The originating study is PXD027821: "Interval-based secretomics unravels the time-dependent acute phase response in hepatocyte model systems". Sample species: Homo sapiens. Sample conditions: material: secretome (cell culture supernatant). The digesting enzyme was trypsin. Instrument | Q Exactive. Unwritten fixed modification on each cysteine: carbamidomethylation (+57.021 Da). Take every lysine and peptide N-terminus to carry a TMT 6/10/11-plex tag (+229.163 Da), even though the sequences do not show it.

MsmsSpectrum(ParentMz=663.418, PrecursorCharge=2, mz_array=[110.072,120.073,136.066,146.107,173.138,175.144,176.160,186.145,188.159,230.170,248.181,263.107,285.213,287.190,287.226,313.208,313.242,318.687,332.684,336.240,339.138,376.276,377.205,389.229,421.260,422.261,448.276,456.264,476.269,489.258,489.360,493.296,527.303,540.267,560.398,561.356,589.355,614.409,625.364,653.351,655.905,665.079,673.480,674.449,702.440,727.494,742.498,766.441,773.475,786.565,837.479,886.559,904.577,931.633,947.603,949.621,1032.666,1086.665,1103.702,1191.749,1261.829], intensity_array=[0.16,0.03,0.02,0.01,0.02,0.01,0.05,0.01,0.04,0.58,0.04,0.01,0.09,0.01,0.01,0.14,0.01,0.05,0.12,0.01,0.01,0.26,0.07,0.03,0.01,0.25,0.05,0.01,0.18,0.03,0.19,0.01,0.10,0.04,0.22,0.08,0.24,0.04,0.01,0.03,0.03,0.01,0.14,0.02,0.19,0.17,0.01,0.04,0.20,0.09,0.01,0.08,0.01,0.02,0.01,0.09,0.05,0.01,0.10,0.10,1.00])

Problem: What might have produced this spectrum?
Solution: M[Oxidation]YLLALK
Match probability: 99%

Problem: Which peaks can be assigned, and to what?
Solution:
| m/z | ion |
|---|---|
| 230.170 | cleaved tag |
| 376.276 | y1 |
| 377.205 | b1 |
| 476.269 | b2-CH4SO |
| 489.360 | y2 |
| 540.267 | b2 |
| 560.398 | y3 |
| 589.355 | b3-CH4SO |
| 625.364 | a3 |
| 653.351 | b3 |
| 673.480 | y4 |
| 702.440 | b4-CH4SO |
| 766.441 | b4 |
| 773.475 | b5-CH4SO |
| 786.565 | y5 |
| 837.479 | b5 |
| 886.559 | b6-CH4SO |
| 949.621 | y6 |

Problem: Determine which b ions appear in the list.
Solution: b1, b2, b3, b4 and b5.

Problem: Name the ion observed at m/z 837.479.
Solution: m/z 837.479: b5, the first 5 residues (MYLLA), charge 1+.